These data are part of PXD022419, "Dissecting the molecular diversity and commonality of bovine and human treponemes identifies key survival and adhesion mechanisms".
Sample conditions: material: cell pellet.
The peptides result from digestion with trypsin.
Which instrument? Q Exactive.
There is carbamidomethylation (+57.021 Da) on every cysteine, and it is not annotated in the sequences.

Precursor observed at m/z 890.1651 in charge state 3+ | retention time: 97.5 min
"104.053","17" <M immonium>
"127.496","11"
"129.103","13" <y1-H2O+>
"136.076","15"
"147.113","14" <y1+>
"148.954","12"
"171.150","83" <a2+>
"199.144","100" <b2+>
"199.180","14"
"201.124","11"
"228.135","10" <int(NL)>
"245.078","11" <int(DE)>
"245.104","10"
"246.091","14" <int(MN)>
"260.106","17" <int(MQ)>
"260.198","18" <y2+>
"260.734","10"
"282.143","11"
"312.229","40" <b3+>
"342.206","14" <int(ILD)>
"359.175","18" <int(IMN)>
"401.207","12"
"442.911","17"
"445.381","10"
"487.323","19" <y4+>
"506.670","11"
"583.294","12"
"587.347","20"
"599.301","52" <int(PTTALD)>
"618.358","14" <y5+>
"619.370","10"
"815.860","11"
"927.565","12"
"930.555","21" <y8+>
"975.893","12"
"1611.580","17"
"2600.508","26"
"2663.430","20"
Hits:
* VVILDEPTTALDVIMQAQIMNLLK 90%
Modified residues: none; Calculated mass: 2667.4591 Da; Mass error: +5.4 ppm; Explained intensity: 63%; Bonds covered: 7 of 23; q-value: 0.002; Neutral mass: 2667.473 Da; Order taken from the database: L4-Q16, A17-I19, N21-L22